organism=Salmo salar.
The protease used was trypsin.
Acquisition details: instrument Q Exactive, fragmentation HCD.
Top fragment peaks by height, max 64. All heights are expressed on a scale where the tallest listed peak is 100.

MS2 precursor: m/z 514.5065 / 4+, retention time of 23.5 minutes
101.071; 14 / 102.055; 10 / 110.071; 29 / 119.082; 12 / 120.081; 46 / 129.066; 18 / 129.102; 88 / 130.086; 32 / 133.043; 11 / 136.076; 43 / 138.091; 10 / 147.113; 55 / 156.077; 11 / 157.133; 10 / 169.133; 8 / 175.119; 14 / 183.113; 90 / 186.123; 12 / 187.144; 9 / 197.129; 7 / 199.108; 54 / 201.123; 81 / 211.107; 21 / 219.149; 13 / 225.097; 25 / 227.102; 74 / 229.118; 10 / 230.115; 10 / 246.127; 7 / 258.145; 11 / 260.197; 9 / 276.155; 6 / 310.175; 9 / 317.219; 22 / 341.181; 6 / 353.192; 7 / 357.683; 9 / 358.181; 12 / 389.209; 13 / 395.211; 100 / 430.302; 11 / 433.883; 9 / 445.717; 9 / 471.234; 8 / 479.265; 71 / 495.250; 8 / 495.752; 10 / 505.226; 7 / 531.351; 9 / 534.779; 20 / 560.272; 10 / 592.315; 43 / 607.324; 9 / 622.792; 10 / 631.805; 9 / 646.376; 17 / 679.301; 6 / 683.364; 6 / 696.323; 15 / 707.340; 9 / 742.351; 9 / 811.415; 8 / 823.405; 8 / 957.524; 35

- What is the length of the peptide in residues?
  The peptide has 19 residues.

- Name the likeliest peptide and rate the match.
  {"KNVC[+57.0215]GHPPVTDGM[+15.9949]DTLGLK": "98%"}

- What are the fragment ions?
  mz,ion
110.071,immonium H
129.102,y1-H2O+
130.086,y1-NH3+
133.043,immonium C(cam)
147.113,y1+
260.197,y2+
317.219,y3+
430.302,y4+
445.717,b8++
495.250,b9++
531.351,y5+
622.792,b12-H2O++
631.805,b12++
646.376,y6+
679.301,b6-NH3+
696.323,b6+

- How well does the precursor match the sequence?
  The calculated m/z is 514.5054, so the error is +2.1 ppm.

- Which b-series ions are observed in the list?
  b6, b8, b9 and b12.